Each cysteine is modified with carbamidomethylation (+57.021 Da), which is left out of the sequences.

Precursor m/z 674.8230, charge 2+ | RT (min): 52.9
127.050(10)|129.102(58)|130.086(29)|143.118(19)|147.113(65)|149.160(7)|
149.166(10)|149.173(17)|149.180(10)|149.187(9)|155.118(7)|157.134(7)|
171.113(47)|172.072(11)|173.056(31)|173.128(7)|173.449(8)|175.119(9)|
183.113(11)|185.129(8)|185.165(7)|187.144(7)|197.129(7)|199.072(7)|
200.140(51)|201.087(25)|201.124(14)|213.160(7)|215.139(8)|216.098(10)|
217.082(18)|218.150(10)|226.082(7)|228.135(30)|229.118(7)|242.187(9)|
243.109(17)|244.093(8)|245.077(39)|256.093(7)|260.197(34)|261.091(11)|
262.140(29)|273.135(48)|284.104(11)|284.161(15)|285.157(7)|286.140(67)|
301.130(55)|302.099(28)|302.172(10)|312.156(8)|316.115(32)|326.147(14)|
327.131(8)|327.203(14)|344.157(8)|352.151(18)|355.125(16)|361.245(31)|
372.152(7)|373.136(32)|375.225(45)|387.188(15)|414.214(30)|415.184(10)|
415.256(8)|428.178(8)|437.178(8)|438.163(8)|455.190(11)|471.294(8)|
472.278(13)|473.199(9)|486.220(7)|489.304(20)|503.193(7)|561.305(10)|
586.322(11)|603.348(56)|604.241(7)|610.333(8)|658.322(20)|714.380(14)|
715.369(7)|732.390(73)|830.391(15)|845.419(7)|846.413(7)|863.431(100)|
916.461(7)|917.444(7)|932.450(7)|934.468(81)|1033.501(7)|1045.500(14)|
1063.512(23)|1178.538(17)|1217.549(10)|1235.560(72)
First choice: IGDEAMENQTLK - 0.99
Mods: none; Molecular formula: C55H93N15O22S; Mass error: -1.9 ppm; Intensity explained: 64%; Backbone bonds with an ion: 11 of 11; Source protein: Cupin domain protein (HMPREF0397_0644, D5RBQ9); Species: Fusobacterium nucleatum; Residues whose order the peaks leave open: none
Matched peaks: 147.113 -> y1; 260.197 -> y2; 361.245 -> y3; 489.304 -> y4; 603.348 -> y5; 732.390 -> y6; 863.431 -> y7; 934.468 -> y8; 1063.512 -> y9; 1178.538 -> y10; 1235.560 -> y11; 171.113 -> b2; 286.140 -> b3; 415.184 -> b4; 486.220 -> b5; 129.102 -> y1-H2O; 130.086 -> y1-NH3; 242.187 -> y2-H2O; 471.294 -> y4-H2O; 472.278 -> y4-NH3; 586.322 -> y5-NH3; 714.380 -> y6-H2O; 715.369 -> y6-NH3; 845.419 -> y7-H2O; 916.461 -> y8-H2O; 917.444 -> y8-NH3; 1045.500 -> y9-H2O; 1217.549 -> y11-H2O; 143.118 -> a2; 387.188 -> a4; 173.056 -> internal GD; 187.144 -> internal TL-CO; 197.129 -> internal TL-H2O; 201.087 -> internal EA; 215.139 -> internal TL; 216.098 -> internal EN-CO; 217.082 -> internal DE-CO; 226.082 -> internal EN-H2O; 243.109 -> internal NQ; 244.093 -> internal EN; 245.077 -> internal DE; 261.091 -> internal ME; 302.099 -> internal GDE; 316.115 -> internal DEA; 326.147 -> internal NQT-H2O; 344.157 -> internal NQT; 372.152 -> internal ENQ; 373.136 -> internal GDEA; 473.199 -> internal ENQT; 503.193 -> internal MENQ

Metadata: Biological source: Fusobacterium nucleatum subsp. nucleatum ATCC 23726. The study maps transcript 5' and 3' ends in Fusobacterium nucleatum and characterises FoxJ, a sigma E-dependent small RNA. Proteomics compared cells overexpressing FoxJ from a plasmid with empty-plasmid controls, by analysis of an excised SDS gel band and by label-free total proteome analysis. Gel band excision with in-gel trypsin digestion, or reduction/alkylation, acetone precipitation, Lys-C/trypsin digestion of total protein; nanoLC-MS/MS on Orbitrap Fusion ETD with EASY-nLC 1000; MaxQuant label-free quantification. The protein sample was treated with trypsin for digestion. Spectra were acquired by HCD fragmentation; the instrument was Orbitrap Fusion.